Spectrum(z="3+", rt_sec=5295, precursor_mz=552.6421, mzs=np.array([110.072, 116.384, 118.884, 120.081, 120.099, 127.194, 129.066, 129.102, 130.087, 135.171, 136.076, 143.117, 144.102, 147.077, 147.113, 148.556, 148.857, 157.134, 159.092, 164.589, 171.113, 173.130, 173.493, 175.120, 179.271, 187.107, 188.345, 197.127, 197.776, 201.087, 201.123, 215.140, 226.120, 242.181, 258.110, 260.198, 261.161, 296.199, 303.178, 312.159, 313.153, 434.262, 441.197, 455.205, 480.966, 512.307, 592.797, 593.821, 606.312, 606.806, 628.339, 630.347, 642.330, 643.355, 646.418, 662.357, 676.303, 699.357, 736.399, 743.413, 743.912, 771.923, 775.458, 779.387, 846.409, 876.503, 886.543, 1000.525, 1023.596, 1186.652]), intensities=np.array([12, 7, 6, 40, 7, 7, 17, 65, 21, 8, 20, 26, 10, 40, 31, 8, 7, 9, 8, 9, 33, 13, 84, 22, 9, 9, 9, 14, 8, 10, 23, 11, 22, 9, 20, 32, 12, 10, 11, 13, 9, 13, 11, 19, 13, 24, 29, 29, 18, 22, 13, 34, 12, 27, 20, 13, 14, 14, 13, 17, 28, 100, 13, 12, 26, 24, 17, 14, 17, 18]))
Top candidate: IGAEVYHNLK(cm)NVIK - 70%
Observed mass: 1654.904 Da
Peaks accounted for: y1 at 147.113 | y2 at 260.198 | y7 at 886.543 | y8 at 1023.596 | y8^2 at 512.307 | y9 at 1186.652 | y9^2 at 593.821 | y10^2 at 643.355 | y12^2 at 743.413 | y13^2 at 771.923 | b2 at 171.113 | y1-18 at 129.102 | y1-17 at 130.087 | a2 at 143.117 | internal GAE at 258.110 | Imm-H at 110.072 | Imm-Y at 136.076 | y12^2+i at 743.912

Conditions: Species sampled: Homo sapiens. The sample: material: immortalized podocytes, streptavidin pulldown; treatment: BioID bait Cdc42; genotype: wild type. The protease used was trypsin. The instrument was Orbitrap Fusion.